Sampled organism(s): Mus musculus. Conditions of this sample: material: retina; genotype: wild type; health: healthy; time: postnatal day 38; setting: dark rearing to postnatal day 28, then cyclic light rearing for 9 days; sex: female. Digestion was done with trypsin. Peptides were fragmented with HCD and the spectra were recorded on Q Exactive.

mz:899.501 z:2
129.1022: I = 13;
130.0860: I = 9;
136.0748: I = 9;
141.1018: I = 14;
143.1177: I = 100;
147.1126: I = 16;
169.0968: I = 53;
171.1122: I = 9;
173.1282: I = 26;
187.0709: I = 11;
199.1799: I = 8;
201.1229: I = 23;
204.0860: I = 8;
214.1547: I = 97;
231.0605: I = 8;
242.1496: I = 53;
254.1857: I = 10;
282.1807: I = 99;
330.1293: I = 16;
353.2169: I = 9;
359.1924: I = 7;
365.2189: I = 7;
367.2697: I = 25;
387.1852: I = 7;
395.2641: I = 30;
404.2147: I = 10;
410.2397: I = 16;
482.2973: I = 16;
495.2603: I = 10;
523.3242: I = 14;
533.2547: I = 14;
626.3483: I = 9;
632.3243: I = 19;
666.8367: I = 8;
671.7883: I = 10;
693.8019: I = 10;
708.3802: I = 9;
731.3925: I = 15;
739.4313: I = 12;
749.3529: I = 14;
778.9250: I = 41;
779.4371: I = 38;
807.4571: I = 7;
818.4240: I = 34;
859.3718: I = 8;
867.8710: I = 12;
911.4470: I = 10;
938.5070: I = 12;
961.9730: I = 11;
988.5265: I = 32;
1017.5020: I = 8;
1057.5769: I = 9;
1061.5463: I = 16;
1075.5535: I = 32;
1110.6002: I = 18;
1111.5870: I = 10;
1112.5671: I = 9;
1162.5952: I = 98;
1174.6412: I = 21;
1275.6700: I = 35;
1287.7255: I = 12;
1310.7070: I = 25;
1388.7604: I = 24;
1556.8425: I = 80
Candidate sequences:
* [Carbamidomethyl]-IAPALISSGISVVEQEK: 0.85
* none of these: 0.15
Modifications: carbamidomethylation on the N-terminus
Theoretical neutral mass: 1796.9884 Da
Share of listed intensity explained: 71%
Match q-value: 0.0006
From protein: Gamma-enolase (Eno2, P17183)
Precursor neutral mass: 1796.987 Da
Residues whose order the peaks leave open: P3-A4, G9-I10, Q15-E16
Annotated peaks:
129.1022: I = 13 <y(1)-H2O>;
130.0860: I = 9 <y(1)-NH3>;
136.0748: I = 9 <unknown>;
141.1018: I = 14 <int(AP-CO)>;
143.1177: I = 100 <a(1)>;
147.1126: I = 16 <y(1)>;
169.0968: I = 53 <int(AP)>;
171.1122: I = 9 <b(1)>;
173.1282: I = 26 <int(IS-CO)>;
187.0709: I = 11 <unknown>;
199.1799: I = 8 <unknown>;
201.1229: I = 23 <int(IS)>;
204.0860: I = 8 <unknown>;
214.1547: I = 97 <a(2)>;
231.0605: I = 8 <unknown>;
242.1496: I = 53 <b(2)>;
254.1857: I = 10 <unknown>;
282.1807: I = 99 <int(PAL)>;
330.1293: I = 16 <unknown>;
353.2169: I = 9 <int(APAL)>;
359.1924: I = 7 <unknown>;
365.2189: I = 7 <unknown>;
367.2697: I = 25 <unknown>;
387.1852: I = 7 <y(3)-NH3>;
395.2641: I = 30 <int(PALI)>;
404.2147: I = 10 <y(3)>;
410.2397: I = 16 <b(4)>;
482.2973: I = 16 <int(PALIS)>;
495.2603: I = 10 <unknown>;
523.3242: I = 14 <b(5)>;
533.2547: I = 14 <y(4)>;
626.3483: I = 9 <unknown>;
632.3243: I = 19 <y(5)>;
666.8367: I = 8 <unknown>;
671.7883: I = 10 <unknown>;
693.8019: I = 10 <unknown>;
708.3802: I = 9 <unknown>;
731.3925: I = 15 <y(6)>;
739.4313: I = 12 <unknown>;
749.3529: I = 14 <unknown>;
778.9250: I = 41 <y(15) 2+>;
779.4371: I = 38 <unknown>;
807.4571: I = 7 <unknown>;
818.4240: I = 34 <y(7)>;
859.3718: I = 8 <unknown>;
867.8710: I = 12 <unknown>;
911.4470: I = 10 <unknown>;
938.5070: I = 12 <unknown>;
961.9730: I = 11 <unknown>;
988.5265: I = 32 <y(9)>;
1017.5020: I = 8 <unknown>;
1057.5769: I = 9 <unknown>;
1061.5463: I = 16 <unknown>;
1075.5535: I = 32 <y(10)>;
1110.6002: I = 18 <unknown>;
1111.5870: I = 10 <unknown>;
1112.5671: I = 9 <unknown>;
1162.5952: I = 98 <y(11)>;
1174.6412: I = 21 <unknown>;
1275.6700: I = 35 <y(12)>;
1287.7255: I = 12 <unknown>;
1310.7070: I = 25 <unknown>;
1388.7604: I = 24 <y(13)>;
1556.8425: I = 80 <y(15)>